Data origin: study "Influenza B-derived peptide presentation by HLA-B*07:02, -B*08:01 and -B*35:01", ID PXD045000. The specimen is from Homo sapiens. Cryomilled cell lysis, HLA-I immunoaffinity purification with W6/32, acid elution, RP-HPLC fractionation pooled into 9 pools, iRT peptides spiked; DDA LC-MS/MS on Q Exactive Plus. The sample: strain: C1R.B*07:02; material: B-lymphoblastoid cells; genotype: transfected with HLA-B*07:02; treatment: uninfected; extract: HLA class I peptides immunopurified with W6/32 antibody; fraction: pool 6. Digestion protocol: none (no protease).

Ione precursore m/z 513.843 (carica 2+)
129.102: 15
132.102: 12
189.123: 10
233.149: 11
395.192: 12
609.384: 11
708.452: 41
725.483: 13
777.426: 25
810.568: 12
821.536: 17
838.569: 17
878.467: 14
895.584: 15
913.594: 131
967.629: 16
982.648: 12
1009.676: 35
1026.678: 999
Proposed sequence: RVRTLVLGL, 90%
Elemental formula: C46H87N15O11
Backbone bonds with an ion: 3 of 8
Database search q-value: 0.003
Neutral mass: 1025.671 Da
Order not fixed by the main ion series: R1-V6
Peaks accounted for:
| m/z | ion |
|---|---|
| 132.102 | y1 |
| 189.123 | y2 |
| 725.483 | b6 |
| 838.569 | b7 |
| 895.584 | b8 |
| 609.384 | b5-17 |
| 708.452 | b6-17 |
| 821.536 | b7-17 |
| 810.568 | a7 |
| 1026.678 | precursor |